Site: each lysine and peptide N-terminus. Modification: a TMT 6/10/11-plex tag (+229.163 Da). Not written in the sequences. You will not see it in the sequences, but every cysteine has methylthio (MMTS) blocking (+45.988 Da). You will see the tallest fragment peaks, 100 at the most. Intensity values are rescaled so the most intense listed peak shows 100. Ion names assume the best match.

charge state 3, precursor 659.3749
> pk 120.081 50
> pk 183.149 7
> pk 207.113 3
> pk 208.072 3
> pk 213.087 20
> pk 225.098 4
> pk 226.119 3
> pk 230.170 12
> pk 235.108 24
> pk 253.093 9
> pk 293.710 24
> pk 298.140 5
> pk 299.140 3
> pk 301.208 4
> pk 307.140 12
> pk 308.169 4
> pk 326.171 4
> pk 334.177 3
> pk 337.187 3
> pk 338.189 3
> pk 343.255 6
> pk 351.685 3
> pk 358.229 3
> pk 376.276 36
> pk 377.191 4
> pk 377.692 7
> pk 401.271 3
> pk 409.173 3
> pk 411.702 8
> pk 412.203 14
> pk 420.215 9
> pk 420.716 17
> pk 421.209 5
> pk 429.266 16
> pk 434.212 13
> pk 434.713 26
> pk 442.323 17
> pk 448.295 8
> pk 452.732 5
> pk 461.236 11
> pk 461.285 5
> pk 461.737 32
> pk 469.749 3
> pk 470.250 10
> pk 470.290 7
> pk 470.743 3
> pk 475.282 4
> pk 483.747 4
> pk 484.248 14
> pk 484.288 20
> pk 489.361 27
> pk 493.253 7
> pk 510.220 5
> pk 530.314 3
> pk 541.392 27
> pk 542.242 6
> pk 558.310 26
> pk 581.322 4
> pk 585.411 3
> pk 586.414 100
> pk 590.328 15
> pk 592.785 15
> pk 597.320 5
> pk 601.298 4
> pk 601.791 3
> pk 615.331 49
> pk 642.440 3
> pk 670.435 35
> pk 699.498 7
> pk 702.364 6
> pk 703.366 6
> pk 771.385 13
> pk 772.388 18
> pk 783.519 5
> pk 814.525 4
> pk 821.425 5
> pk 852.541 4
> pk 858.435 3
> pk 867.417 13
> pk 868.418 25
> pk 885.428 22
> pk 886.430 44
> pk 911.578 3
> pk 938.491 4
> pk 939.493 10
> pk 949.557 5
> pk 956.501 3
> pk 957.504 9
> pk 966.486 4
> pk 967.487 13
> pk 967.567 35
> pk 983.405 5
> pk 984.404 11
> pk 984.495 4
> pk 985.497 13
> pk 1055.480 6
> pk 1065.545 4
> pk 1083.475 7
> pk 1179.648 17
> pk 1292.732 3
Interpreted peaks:
y1+ +K	376.276
y2+ +L	489.361
y3+ +P	586.414
y3++	293.710
y4+ +L	699.498
y5+ +D	814.525
y6+ +P	911.578
b1+ +L	343.255
b2+ +V	442.323
b3+ +V	541.392
b4+ +E	670.435
b5+ +I	783.519
b7+ +S[Phospho]D	1065.545
b6-H3PO4+	852.541
b7-H3PO4+	967.567
b9-H3PO4+	1179.648
b10-H3PO4+	1292.732
a4+	642.440
internal-PDL	326.171
cleaved tag	230.170
Best hit: LVVEIS[Phospho]DPDLPLK
Confidence in the match: 99%
Mods: phosphorylation on S6; Chemical formula: C82[13C]8H153N16[15N]2O28P; Calculated monoisotopic mass: 1975.1048 Da; Precursor error: -1.0 ppm; Backbone bonds with an ion: 11 of 12; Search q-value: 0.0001; Measured neutral mass: 1975.103 Da

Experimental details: The sample was prepared from Mus musculus. The sample: strain: C57BL/6J; material: quadriceps muscle; extract: TiO2 phosphopeptide enrichment (acetyl-lysine flow-through); sex: male; mixed groups: young, aged, aged + Corylin, pooled reference. Cleavage enzyme: trypsin. MS used: Orbitrap Fusion Lumos.